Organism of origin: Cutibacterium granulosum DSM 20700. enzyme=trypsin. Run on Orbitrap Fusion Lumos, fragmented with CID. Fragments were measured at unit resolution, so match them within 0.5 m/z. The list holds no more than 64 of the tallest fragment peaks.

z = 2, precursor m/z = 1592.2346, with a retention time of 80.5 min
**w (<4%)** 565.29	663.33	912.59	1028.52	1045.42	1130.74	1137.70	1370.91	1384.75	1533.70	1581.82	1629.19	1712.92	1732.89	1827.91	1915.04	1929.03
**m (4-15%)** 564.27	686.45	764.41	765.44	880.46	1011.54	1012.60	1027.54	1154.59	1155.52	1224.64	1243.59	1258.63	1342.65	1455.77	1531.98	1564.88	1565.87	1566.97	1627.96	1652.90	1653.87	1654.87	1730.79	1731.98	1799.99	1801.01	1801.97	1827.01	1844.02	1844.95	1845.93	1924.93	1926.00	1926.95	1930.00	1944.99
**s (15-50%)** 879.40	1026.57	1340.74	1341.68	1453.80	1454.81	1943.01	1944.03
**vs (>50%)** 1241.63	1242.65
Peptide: VSEQELPEVDEEFAQLVSQFDTVEEMR (confidence 99%)
Elemental formula: C137H211N33O52S; Theoretical neutral mass: 3182.4602 Da; Precursor mass error: -1.7 ppm; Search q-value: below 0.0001
Labelled peaks:
- y4+, 564.27
- y5+, 663.33
- y6+, 764.41
- y7+, 879.40
- y8+, 1026.57
- y9+, 1154.59
- y10+, 1241.63
- y11+, 1340.74
- y12+, 1453.80
- y13+, 1581.82
- y14+, 1652.90
- y15+, 1799.99
- y16+, 1929.03
- y23++, 1370.91
- b6+, 686.45
- b8+, 912.59
- b9+, 1011.54
- b12+, 1384.75
- b15+, 1730.79
- b16+, 1844.02
- b17+, 1943.01
- y10-NH3+, 1224.64
- y13-NH3+, 1564.88
- b15-H2O+, 1712.92
- b16-NH3+, 1827.01
- b17-H2O+, 1924.93
- b17-NH3+, 1926.00
- a17+, 1915.04
- y7+ iso1, 880.46
- y8+ iso1, 1027.54
- y9+ iso1, 1155.52
- y10+ iso1, 1242.65
- y11+ iso1, 1341.68
- y12+ iso1, 1454.81
- y13-NH3+ iso1, 1565.87
- y14+ iso1, 1653.87
- y15+ iso1, 1801.01
- b16-NH3+ iso1, 1827.91
- b16+ iso1, 1844.95
- b17-NH3+ iso1, 1926.95
- b17+ iso1, 1944.03